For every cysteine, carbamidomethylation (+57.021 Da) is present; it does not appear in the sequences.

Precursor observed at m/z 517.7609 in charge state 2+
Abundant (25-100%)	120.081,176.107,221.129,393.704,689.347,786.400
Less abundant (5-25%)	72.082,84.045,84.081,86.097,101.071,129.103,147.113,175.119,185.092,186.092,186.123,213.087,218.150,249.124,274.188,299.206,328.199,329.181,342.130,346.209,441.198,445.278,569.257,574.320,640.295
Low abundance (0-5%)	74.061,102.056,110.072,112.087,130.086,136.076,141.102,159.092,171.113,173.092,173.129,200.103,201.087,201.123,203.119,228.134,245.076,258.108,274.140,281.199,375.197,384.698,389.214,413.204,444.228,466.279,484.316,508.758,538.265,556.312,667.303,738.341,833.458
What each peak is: 393.704 is y7++; 221.129 is a2; 786.400 is y7; 120.081 is F immonium; 689.347 is y6; 249.124 is b2; 574.320 is y5; 342.130 is PDE internal; 129.103 is y1-H2O; 213.087 is PD internal; 346.209 is y3; 445.278 is y4; 441.198 is PDEV internal; 569.257 is PDEVQ internal; 147.113 is y1; 185.092 is PD-CO internal; 218.150 is y2; 72.082 is V immonium; 84.045 is E-H2O immonium; 329.181 is y3-NH3; 84.081 is K-NH3 immonium; 328.199 is y3-H2O; 640.295 is PDEVQA internal; 101.071 is Q immonium; 102.056 is E immonium; 201.123 is y2-NH3; 444.228 is y8++; 130.086 is y1-NH3; 200.103 is QA internal; 384.698 is y7-H2O++; 245.076 is DE internal; 508.758 is prec-H2O++; 228.134 is VQ internal; 556.312 is y5-H2O; 74.061 is T immonium
Proposed sequence: FTPDEVQAK
How sure: 0.99
Chemical formula: C46H71N11O16
Calculated mass: 1033.5080 Da
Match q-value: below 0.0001
Protein: DNA polymerase I (polA, Q0RGY0)
Residues: 157-165
Species: Frankia alni

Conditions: Sample from Frankia alni ACN14a. Recorded for this sample: strain: ACN14a. Proteolysis was carried out with trypsin. Acquisition instrument: Q Exactive.